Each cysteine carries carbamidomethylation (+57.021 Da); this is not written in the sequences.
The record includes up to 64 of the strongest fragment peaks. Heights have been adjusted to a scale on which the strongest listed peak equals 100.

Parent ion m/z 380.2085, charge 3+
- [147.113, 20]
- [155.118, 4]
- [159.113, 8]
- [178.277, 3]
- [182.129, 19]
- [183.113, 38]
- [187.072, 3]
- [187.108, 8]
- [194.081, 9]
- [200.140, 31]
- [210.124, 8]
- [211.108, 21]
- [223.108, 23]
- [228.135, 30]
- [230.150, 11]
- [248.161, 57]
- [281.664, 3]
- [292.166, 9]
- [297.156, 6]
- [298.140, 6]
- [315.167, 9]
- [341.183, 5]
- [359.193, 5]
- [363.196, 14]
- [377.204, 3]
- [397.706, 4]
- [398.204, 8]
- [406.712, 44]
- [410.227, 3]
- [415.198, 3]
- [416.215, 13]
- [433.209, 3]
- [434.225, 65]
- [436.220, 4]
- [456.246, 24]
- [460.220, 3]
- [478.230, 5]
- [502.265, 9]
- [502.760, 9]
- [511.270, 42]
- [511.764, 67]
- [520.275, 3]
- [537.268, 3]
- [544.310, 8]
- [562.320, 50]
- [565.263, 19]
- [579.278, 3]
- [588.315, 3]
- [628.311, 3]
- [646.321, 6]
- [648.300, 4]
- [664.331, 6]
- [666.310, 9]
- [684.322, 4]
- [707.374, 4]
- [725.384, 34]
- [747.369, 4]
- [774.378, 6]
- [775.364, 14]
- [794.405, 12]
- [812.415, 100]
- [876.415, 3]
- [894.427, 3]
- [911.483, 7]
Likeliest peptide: VQVSYKGETK (99%)
PTMs: none | Molecular formula: C50H83N13O17 | Error: +0.6 ppm | Source protein: Heat shock 70 kDa protein 1A (HSPA1A, P0DMV8) | Protein's organism: Homo sapiens | Order not shown by the fragments: none
Peak annotations:
812.415  y(7)
511.764  y(9)-17(2+)
434.225  y(4)
248.161  y(2)
562.320  y(5)
406.712  y(7)(2+)
511.270  y(9)-18(2+)
725.384  y(6)
200.140  a(2)
228.135  b(2)
456.246  y(8)(2+)
211.108  b(2)-17
147.113  y(1)
363.196  y(6)(2+)
416.215  y(4)-18
794.405  y(7)-18
230.150  y(2)-18
292.166  YK internal
315.167  QVS internal
159.113  VS-28 internal
544.310  y(5)-18
210.124  b(2)-18
187.108  VS internal
911.483  y(8)
297.156  QVS-18 internal
359.193  y(3)-18
478.230  QVSY internal
397.706  y(7)-18(2+)
707.374  y(6)-18
436.220  SYKG internal
281.664  y(5)(2+)
520.275  y(9)(2+)
377.204  y(3)
187.072  GE internal

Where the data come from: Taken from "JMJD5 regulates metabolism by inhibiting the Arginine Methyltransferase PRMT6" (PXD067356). Organisms in this study: Homo sapiens and Mus musculus. Sample details: genotype: JMJD5 wild type. The peptides come from proteins digested with trypsin. The fragmentation method was HCD, and the measurements were made on Orbitrap Fusion Lumos.